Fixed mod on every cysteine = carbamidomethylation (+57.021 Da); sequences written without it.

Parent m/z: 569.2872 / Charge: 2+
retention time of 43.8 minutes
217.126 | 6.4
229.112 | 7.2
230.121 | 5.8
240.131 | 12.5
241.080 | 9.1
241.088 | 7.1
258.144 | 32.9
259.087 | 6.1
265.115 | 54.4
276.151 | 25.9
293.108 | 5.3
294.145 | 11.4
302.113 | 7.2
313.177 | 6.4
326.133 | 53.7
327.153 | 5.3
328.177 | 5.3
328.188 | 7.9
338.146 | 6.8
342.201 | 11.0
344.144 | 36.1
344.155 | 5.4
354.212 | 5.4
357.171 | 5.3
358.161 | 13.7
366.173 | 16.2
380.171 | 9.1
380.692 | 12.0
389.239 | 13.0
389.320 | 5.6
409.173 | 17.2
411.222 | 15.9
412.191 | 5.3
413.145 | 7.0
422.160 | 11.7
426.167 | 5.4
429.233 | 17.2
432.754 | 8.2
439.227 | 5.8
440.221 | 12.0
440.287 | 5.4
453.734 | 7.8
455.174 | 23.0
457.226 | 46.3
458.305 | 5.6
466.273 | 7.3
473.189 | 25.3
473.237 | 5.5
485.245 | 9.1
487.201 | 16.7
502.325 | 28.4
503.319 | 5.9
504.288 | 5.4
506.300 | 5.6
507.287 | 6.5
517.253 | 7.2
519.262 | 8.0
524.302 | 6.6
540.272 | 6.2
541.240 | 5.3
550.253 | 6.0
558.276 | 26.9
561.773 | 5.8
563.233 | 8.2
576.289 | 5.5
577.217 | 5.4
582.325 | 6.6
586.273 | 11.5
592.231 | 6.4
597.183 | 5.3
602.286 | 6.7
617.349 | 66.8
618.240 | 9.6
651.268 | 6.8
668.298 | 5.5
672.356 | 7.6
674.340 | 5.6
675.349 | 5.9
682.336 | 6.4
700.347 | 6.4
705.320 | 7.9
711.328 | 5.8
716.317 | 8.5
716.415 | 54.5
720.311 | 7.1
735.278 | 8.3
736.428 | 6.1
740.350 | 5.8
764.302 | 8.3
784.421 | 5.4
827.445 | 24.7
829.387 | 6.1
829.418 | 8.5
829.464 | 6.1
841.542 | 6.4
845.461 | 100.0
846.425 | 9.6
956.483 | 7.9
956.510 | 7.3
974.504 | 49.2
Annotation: y2 276.151 | y3 389.239 | y4 502.325 | y5 617.349 | y6 716.415 | y7 845.461 | y8 974.504 | b2 293.108 | b3 422.160 | y2-H2O 258.144 | y7-H2O 827.445 | y8-H2O 956.483 | b5-H2O 618.240 | a2 265.115 | int EVD-H2O 326.133 | int VDL 328.188 | int DLI 342.201 | int EVD 344.144 | int EEV 358.161 | int EVDL 457.226 | int EEVD 473.189
Candidate: YEEVDLIEK, 99%
Modifications: none; Formula: C51H80N10O19; Theoretical neutral mass: 1136.5601 Da; Explained intensity: 52%; Bonds covered: 7 of 8

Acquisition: For digestion, trypsin was used. Mass spectrometer used: timsTOF Pro.